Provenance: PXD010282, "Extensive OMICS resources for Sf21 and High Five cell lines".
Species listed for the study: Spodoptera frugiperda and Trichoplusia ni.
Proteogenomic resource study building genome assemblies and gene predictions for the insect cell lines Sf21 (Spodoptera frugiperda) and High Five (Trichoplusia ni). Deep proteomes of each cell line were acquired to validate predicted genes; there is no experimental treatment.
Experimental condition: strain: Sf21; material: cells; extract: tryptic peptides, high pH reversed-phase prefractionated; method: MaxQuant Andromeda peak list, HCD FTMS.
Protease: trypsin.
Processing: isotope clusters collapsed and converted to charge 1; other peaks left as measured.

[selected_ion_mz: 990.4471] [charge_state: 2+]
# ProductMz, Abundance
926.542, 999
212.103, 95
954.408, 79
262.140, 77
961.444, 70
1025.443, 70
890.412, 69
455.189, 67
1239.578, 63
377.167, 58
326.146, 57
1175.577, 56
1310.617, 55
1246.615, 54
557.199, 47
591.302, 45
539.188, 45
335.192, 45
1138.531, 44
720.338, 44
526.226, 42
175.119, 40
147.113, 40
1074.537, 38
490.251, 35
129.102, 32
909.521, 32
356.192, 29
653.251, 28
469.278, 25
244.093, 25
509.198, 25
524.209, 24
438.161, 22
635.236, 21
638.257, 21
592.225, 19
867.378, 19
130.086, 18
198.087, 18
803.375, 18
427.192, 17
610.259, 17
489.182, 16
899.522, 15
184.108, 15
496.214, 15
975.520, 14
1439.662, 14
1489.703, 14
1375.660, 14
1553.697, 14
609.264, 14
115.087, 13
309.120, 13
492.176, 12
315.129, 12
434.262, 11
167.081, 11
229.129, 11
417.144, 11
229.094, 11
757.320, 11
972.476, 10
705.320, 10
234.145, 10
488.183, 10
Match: GSAPNNEATLASM[Oxidation]ETLDDK - 99%
Mods: oxidation on M13
Elemental formula: C79H130N22O35S
Share of listed intensity explained: 43%
Measured neutral mass: 1978.880 Da
Annotation:
m/z 954.408: y8
m/z 262.140: y2
m/z 961.444: y9-CH4SO
m/z 1025.443: y9
m/z 890.412: y8-CH4SO
m/z 455.189: PNNE internal
m/z 1239.578: y11
m/z 377.167: y3
m/z 326.146: PNN internal
m/z 1175.577: y11-CH4SO
m/z 1310.617: y12
m/z 1246.615: y12-CH4SO
m/z 591.302: y5
m/z 1138.531: y10
m/z 720.338: y6
m/z 526.226: PNNEA internal
m/z 147.113: y1
m/z 1074.537: y10-CH4SO
m/z 490.251: y4
m/z 129.102: y1-H2O
m/z 653.251: b7-NH3
m/z 524.209: b6-NH3
m/z 867.378: y7
m/z 130.086: y1-NH3
m/z 198.087: b3-H2O
m/z 803.375: y7-CH4SO
m/z 427.192: b5
m/z 1439.662: y13
m/z 1489.703: y14-CH4SO
m/z 1375.660: y13-CH4SO
m/z 1553.697: y14
m/z 315.129: NEA internal